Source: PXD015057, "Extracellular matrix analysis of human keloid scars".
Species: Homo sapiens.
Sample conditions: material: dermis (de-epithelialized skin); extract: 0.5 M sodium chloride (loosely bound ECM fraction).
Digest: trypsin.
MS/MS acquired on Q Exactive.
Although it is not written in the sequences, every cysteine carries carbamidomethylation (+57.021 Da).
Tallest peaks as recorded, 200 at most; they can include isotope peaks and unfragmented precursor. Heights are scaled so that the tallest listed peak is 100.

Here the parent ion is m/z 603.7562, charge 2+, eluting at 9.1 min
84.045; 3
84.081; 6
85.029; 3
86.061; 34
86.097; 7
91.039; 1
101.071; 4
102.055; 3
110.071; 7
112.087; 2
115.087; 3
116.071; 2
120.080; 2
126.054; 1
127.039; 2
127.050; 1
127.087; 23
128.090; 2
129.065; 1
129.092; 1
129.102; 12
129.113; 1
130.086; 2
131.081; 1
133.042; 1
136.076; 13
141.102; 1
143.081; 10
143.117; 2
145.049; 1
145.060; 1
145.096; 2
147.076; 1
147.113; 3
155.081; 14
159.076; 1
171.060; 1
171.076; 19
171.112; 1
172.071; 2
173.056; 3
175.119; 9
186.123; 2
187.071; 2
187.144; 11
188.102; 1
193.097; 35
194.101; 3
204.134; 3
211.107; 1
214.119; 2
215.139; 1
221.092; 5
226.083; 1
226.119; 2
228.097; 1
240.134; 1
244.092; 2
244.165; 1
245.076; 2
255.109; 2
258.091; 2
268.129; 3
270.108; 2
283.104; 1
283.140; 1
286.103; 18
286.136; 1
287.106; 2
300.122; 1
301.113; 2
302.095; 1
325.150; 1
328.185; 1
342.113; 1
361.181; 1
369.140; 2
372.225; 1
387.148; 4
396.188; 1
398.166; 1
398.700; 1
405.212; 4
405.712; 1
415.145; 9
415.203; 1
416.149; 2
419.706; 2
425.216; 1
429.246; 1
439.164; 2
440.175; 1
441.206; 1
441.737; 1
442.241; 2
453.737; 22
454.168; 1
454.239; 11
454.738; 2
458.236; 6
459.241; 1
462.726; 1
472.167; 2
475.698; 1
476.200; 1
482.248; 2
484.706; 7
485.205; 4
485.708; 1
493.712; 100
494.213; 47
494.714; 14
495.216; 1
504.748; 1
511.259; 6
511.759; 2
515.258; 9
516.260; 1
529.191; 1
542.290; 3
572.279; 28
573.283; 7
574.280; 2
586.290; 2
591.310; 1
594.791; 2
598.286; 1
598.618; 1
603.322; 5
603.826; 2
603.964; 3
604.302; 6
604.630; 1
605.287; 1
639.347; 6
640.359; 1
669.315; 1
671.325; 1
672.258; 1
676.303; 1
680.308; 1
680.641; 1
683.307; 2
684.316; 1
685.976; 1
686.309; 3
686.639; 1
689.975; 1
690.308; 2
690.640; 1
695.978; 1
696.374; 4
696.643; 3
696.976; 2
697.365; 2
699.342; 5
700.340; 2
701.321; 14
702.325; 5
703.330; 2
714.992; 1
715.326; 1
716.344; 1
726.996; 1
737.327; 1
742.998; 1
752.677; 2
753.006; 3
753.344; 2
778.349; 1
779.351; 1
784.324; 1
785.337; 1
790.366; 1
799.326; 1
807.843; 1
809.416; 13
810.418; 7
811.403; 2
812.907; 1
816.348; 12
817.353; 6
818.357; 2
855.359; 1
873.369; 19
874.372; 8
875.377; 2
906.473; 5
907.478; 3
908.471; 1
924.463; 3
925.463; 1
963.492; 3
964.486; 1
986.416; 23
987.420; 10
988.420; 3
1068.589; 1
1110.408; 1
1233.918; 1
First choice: GYP[+15.9949]GDEGGPGER, 90%
Mods: oxidation on P3
Calculated mass: 1205.4949 Da
Precursor mass error: +2.4 ppm
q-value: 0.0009
Protein's organism: Homo sapiens
Marked peaks: 493.71 y10(2+), 494.21 y10(2+) isotope, 193.10 a2, 572.28 y6, 986.42 y10, 127.09 int(GP-CO), 873.37 y9, 171.08 int(P[+15.9949]G), 286.10 int(P[+15.9949]GD), 155.08 int(GP), 494.71 y10(2+) 2nd isotope, 701.32 y7, 136.08 imm Y, 816.35 y8, 143.08 int(P[+15.9949]G-CO), 987.42 y10 isotope, 415.15 int(P[+15.9949]GDE), 175.12 y1, 515.26 y5, 874.37 y9 isotope, 573.28 y6 isotope, 484.71 y10-H2O(2+), 458.24 y4, 817.35 y8 isotope, 702.33 y7 isotope, 221.09 b2, 485.21 y10-H2O(2+) isotope, 84.05 imm E-H2O, 194.10 a2 isotope, 173.06 int(GD), 988.42 y10 2nd isotope, 102.06 imm E, 703.33 y7 2nd isotope, 245.08 int(DE), 683.31 y7-H2O, 287.11 int(P[+15.9949]GD) isotope, 818.36 y8 2nd isotope, 244.09 int(EGG), 416.15 int(P[+15.9949]GDE) isotope, 187.07 int(EG), 472.17 int(P[+15.9949]GDEG), 128.09 int(GP-CO) isotope, 875.38 y9 2nd isotope, 112.09 imm R-NH3, 459.24 y4 isotope, 361.18 y3, 226.08 int(EGG-H2O), 159.08 int(EG-CO), 855.36 y9-H2O, 516.26 y5 isotope, 485.71 y10-H2O(2+) 2nd isotope, 145.06 int(GD-CO), 799.33 y8-NH3, 684.32 y7-H2O isotope, 495.22 y10(2+) 3rd isotope, 441.21 y4-NH3, 129.11 imm R, 529.19 int(P[+15.9949]GDEGG)